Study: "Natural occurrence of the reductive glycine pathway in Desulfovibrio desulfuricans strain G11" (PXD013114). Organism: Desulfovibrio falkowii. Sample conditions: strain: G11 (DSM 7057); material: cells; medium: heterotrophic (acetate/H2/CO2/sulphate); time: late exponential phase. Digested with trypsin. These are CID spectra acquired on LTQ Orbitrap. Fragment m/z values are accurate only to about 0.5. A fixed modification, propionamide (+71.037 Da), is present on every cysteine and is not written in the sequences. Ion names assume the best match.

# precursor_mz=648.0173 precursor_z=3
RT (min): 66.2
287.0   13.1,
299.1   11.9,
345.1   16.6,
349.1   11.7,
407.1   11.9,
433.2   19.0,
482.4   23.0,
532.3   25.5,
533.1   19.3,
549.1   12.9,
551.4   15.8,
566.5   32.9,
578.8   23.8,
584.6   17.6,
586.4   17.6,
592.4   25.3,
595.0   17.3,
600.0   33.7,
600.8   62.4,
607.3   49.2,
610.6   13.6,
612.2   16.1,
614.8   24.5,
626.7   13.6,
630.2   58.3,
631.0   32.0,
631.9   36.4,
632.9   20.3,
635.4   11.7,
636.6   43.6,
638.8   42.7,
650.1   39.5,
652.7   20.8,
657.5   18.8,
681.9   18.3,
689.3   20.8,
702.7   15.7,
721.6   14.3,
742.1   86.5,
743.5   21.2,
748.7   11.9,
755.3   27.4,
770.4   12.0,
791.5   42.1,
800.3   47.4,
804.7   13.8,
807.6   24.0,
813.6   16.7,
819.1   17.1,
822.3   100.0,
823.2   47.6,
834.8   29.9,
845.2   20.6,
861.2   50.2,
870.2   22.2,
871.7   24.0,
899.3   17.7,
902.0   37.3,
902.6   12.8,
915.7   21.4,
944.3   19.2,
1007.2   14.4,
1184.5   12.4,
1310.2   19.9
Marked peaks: b3 (299.1), y4 (433.2), y5 (532.3), y10^2+ (566.5), b12^2+ (600.8), y13^2+ (689.3), b15^2+ (755.3), y16^2+ (822.3), b17-H2O^2+ (861.2), b17^2+ (870.2)
Shortlist:
1. AKVPGIGTSCTNPLVTQGK, probable, 90%
Mods: only the fixed ones | Formula: C83H144N24O27S | Precursor error: -2.7 ppm | Intensity explained: 22% | Cleavages seen: 7 of 18 | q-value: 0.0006 | Taxon: Desulfovibrio falkowii | Stretches of unproven order: A1-V3, P4-I6, G7-S9, C10-N12, P13-L14, T16-Q17, G18-K19